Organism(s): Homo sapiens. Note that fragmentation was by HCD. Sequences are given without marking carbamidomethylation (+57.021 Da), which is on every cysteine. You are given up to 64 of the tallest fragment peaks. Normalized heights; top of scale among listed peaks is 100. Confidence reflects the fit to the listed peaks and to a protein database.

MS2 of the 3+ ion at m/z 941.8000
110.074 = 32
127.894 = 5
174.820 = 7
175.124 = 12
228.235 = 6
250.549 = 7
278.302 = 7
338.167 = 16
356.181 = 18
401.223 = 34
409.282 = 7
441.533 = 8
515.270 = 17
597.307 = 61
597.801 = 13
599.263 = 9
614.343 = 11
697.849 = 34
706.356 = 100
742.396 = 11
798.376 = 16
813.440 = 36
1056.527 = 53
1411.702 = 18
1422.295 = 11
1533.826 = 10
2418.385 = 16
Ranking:
1. (+43.01)-AAQDSTDLVAKLRAFHNEAQVNPER: weak, 60%
Peak annotations:
m/z 742.396: y6
m/z 1056.527: y9 +NEA
m/z 597.307: y5-NH3